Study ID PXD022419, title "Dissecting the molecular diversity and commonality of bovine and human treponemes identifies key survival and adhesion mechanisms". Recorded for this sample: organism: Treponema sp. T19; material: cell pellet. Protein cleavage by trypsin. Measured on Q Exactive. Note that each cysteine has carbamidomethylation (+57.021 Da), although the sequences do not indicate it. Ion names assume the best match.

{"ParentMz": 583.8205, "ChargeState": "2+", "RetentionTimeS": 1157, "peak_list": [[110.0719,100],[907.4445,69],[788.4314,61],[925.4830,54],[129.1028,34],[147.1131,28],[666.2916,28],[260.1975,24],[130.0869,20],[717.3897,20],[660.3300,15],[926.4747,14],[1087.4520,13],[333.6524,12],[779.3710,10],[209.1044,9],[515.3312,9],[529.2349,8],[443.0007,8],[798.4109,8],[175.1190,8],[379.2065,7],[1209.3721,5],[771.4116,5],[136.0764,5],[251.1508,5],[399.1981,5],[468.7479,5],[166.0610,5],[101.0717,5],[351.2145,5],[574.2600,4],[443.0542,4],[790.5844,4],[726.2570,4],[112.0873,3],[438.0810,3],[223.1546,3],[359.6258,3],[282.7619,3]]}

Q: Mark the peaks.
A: {"147.1131": "y1 +K", "260.1975": "y2 +I", "717.3897": "y6", "788.4314": "y7 +A", "925.4830": "y8 +H", "379.2065": "b4", "907.4445": "b9", "129.1028": "y1-H2O", "130.0869": "y1-NH3", "771.4116": "y7-NH3", "101.0717": "a2", "351.2145": "a4", "209.1044": "internal-HA", "223.1546": "internal-LH-CO", "251.1508": "internal-LH", "110.0719": "Imm-H", "112.0873": "Imm-R-NH3"}

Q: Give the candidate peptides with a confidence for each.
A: GALHAGREDIK, confident, 99%

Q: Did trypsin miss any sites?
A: Count: 1. Location: after R7.